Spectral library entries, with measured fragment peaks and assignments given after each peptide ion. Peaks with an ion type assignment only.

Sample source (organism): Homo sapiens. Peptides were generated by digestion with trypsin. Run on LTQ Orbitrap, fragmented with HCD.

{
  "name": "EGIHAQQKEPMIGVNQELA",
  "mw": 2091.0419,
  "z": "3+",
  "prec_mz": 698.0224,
  "mz_array": [203.139,243.108,258.109,271.139,342.184,372.151,399.201,437.214,508.253,618.301,625.307,636.310,672.836,673.345,681.843,701.350,710.355,750.889,751.379,759.889,764.373,807.901,816.912,817.410,872.434,880.940,936.954,945.460,1003.495,1021.503,1362.691],
  "intensity_array": [776,311,282,206,218,322,157,239,162,169,379,252,249,305,643,441,778,268,203,881,355,258,536,720,426,841,542,1000,197,270,147],
  "ion": ["y2","internal NQ","internal QE","internal GVN","internal PMI","internal NQE","internal GVNQ","b4","b5","b6-18","b11^2+","b6","b12-18^2+","y6","b12^2+","b13-18^2+","b13^2+","b14-18^2+","b14-17^2+","b14^2+","b7","b15-18^2+","b15^2+","b15^2+ iso1","b16-17^2+","b16^2+","b17-17^2+","b17^2+","b9-18","b9","b12"]
}
Probability: 0.99

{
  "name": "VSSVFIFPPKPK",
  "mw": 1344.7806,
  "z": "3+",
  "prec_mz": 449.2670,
  "mz_array": [120.081,129.102,159.113,187.107,217.133,219.149,226.155,233.164,244.165,245.128,247.144,256.129,261.159,274.139,283.686,316.165,323.207,334.176,355.197,372.260,421.207,469.312,470.274,502.265,520.277,566.365,713.432,826.514,973.582],
  "intensity_array": [624,62,223,141,37,39,160,166,196,42,66,199,114,85,122,37,222,115,42,40,100,226,39,46,67,1000,350,139,163],
  "ion": ["immonium F","y1-18","a2","b2","internal FP-28","internal VF-28","y2-18","internal FI-28","y2","internal FP","internal VF","b3-18","internal FI","b3","y5^2+","internal SVF-18","internal PPK","internal SVF","b4-18","y3","internal SSVF","y4","internal FPPK","b5-18","b5","y5","y6","y7","y8"]
}
Probability: 0.99

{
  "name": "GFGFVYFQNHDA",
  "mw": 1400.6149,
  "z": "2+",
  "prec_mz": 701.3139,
  "mz_array": [110.071,120.081,136.076,177.102,205.097,219.149,247.145,252.108,253.093,262.118,276.132,304.165,342.141,352.165,367.136,381.192,409.186,439.156,456.183,480.260,490.245,508.253,527.232,566.234,567.217,584.242,714.286,731.309,876.355,877.347,894.371,976.417,993.439,1140.504],
  "intensity_array": [49,518,70,757,351,102,46,55,34,532,34,120,234,35,44,390,169,49,228,183,36,83,51,85,126,150,55,460,45,156,1000,96,496,64],
  "ion": ["immonium H","immonium F","immonium Y","a2","b2","internal FV-28","internal FV","internal NH","internal HD","b3","internal FQ","internal GFV","y3","internal FGF","internal NHD","a4","b4","y4-17","y4","a5","b5-18","b5","internal FQNH","y5-18","y5-17","y5","y6-17","y6","y7-18","y7-17","y7","y8-17","y8","y9"]
}
Probability: 0.99

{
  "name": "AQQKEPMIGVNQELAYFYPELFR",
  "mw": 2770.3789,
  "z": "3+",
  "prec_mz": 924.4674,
  "mz_array": [120.080,136.075,175.119,183.076,200.102,229.100,243.108,257.159,258.106,311.136,322.184,328.160,331.187,342.183,371.192,372.150,399.199,435.271,456.255,485.235,585.298,661.366,662.839,718.851,719.350,727.362,813.390,819.414,824.429,926.476,971.497,983.494,1082.565,1134.559,1196.606,1205.596,1318.680,1447.724,1453.719,1689.828,1690.819],
  "intensity_array": [45,60,96,61,123,66,88,50,50,64,46,77,44,61,45,115,47,68,45,58,244,710,98,74,85,231,93,78,646,241,847,162,176,1000,91,912,426,132,49,47,54],
  "ion": ["immonium F","immonium Y","y1","b2-17","b2","internal PM","internal NQ","internal QK","internal QE","b3-17","y2","b3","y5^2+","internal PMI","internal QEL","internal NQE","internal GVNQ","y3","b4","internal NQEL","b5","y5","b12^2+","b13-17^2+","b13-17^2+ iso1","b13^2+","b7","b15^2+","y6","b8","y7","b9","b10","y8","b11","y9","y10","y11","b13","y13","y13 iso1"]
}
Probability: 0.99